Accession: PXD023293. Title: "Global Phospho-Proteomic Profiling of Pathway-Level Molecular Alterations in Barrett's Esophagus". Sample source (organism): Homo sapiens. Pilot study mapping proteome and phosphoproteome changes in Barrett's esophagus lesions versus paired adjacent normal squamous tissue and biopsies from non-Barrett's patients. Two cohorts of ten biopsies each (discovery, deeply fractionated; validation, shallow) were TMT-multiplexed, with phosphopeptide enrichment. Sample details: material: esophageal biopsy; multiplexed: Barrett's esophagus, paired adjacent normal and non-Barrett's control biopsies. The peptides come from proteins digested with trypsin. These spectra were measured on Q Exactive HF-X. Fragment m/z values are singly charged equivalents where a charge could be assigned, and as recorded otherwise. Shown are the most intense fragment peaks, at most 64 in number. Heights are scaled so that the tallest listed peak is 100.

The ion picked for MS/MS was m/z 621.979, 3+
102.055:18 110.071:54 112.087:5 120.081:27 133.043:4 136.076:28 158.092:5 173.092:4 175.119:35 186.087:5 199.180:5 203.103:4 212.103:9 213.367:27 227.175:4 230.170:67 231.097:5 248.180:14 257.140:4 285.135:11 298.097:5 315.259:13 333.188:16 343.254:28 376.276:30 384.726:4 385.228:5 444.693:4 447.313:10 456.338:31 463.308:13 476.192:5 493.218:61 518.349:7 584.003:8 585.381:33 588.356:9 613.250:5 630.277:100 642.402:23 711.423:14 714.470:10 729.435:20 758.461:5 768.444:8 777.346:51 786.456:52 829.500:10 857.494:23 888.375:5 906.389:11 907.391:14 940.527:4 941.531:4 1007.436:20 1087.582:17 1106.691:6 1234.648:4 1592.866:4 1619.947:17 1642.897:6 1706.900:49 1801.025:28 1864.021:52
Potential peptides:
#1 [TMT6plex]-ILEGSGATEFHC[Carbamidomethyl]SAR - 99%
Mods: a TMT 6/10/11-plex tag on the N-terminus and carbamidomethylation on C12 | Calculated mass: 1862.9148 Da | Explained intensity: 69% | Cleavages seen: 13 of 14 | Source protein: Copper homeostasis protein cutC homolog (CUTC, Q9NTM9) | Stretches of unproven order: S13-A14
Ion assignments: 102.055 is E immonium | 110.071 is H immonium | 112.087 is R-NH3 immonium | 120.081 is F immonium | 133.043 is C(cam) immonium | 158.092 is y1-NH3 | 173.092 is internal AT | 175.119 is y1 | 203.103 is internal TE-CO | 230.170 is cleaved tag | 231.097 is internal TE | 257.140 is internal FH-CO | 285.135 is internal FH | 298.097 is internal HC[Carbamidomethyl] | 315.259 is a1 | 333.188 is y3 | 343.254 is b1 | 444.693 is y7-H2O++ | 456.338 is b2 | 476.192 is y4-NH3 | 493.218 is y4 | 585.381 is b3 | 613.250 is y5-NH3 | 630.277 is y5 | 642.402 is b4 | 711.423 is b5-H2O | 729.435 is b5 | 758.461 is a6 | 768.444 is b6-H2O | 777.346 is y6 | 786.456 is b6 | 829.500 is a7 | 857.494 is b7 | 888.375 is y7-H2O | 906.389 is y7 | 940.527 is b8-H2O | 941.531 is b8-H2O 13C | 1007.436 is y8 | 1087.582 is b9 | 1234.648 is b10